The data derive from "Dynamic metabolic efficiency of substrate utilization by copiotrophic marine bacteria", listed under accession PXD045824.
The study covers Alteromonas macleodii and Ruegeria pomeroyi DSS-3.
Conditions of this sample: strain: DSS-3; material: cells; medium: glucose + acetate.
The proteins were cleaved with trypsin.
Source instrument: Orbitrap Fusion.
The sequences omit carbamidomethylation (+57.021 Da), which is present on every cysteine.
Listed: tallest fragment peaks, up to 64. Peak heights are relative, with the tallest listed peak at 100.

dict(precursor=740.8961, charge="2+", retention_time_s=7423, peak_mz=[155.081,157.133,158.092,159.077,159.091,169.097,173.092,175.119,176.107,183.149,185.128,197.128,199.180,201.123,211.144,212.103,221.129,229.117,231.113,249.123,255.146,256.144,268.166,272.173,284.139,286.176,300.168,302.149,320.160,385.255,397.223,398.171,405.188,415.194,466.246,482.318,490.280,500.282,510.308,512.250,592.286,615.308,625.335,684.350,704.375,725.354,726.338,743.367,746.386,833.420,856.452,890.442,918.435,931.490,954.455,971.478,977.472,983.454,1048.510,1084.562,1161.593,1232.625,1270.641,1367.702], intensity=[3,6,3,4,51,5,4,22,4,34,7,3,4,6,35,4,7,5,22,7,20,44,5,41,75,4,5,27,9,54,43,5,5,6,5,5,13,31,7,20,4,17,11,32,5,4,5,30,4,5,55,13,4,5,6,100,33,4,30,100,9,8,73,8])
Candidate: LPWLDLQDDLPR
Reliability: high, 99%
PTMs: none
Chemical formula: C68H105N17O20
Monoisotopic mass: 1479.7722 Da
Intensity explained: 77%
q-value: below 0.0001
Protein: CENP-V/GFA domain-containing protein (SPO2933, Q5LPB5)
Location: 112-123
Organism: Ruegeria pomeroyi
Neutral mass: 1479.778 Da
Order not fixed by the main ion series: none
Matched peaks: 175.119 = y1, 272.173 = y2, 385.255 = y3, 500.282 = y4, 615.308 = y5, 743.367 = y6, 856.452 = y7, 971.478 = y8, 1084.562 = y9, 1270.641 = y10, 1367.702 = y11, 684.350 = y11 2+, 211.144 = b2, 397.223 = b3, 510.308 = b4, 625.335 = b5, 158.092 = y1-NH3, 255.146 = y2-NH3, 725.354 = y6-H2O, 726.338 = y6-NH3, 954.455 = y8-NH3, 183.149 = a2, 201.123 = internal-LD-CO, 229.117 = internal-LD, 256.144 = internal-PW-CO, 284.139 = internal-PW, 300.168 = internal-WL, 415.194 = internal-WLD, 512.250 = internal-PWLD, 159.091 = imm(W)
Further peaks fit a co-eluting peptide: FTALASGEVDMLAR [z=2] - 249.123 = b2, 320.160 = b3, 490.280 = y4, 704.375 = y6, 833.420 = y7, 890.442 = y8, 977.472 = y9, 1048.510 = y10, 1161.593 = y11, 1232.625 = y12